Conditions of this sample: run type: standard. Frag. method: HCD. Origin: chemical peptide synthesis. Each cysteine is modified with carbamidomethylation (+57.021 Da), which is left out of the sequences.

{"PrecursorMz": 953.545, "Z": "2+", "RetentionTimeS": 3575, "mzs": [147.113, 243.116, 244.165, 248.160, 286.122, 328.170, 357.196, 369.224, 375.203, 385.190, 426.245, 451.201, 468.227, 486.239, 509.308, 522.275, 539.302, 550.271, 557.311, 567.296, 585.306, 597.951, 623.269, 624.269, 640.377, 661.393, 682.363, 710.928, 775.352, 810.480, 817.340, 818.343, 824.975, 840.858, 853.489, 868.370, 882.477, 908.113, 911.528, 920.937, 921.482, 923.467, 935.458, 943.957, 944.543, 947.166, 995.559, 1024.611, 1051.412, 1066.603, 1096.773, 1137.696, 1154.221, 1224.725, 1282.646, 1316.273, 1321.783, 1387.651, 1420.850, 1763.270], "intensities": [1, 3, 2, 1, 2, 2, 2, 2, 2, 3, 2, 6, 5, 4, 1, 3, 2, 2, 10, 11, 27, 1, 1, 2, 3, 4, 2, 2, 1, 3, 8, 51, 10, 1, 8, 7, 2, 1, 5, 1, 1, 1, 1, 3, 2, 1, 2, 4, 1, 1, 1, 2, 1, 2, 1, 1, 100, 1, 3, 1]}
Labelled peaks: y3 = 369.224; y4 = 426.245; y6 = 640.377; y8 = 810.480; y9 = 911.528; y10 = 1024.611; y11 = 1137.696; y12 = 1224.725; y13 = 1321.783; y13^2 = 661.393; y14 = 1420.850; y14^2 = 710.928; y16^2 = 824.975; y17^2 = 853.489; b5 = 486.239; b6 = 585.306; b7 = 682.363; b9 = 882.477; b10 = 995.559; b5-H2O = 468.227; b6-H2O = 567.296; a6 = 557.311; precursor-H2O^2 = 944.543; int(GPM) = 286.122; int(PMV) = 328.170; int(GPMV) = 385.190
Top candidate: SLGPMVPSLLTGITLGPPR
Certainty: 99%
Chemical formula: C86H148N22O24S
Theoretical neutral mass: 1905.0758 Da
Intensity explained: 66%
Bonds covered: 12 of 18
Order taken from the database: S1-L2, P4-M5, G12-I13, T14-L15, P17-R19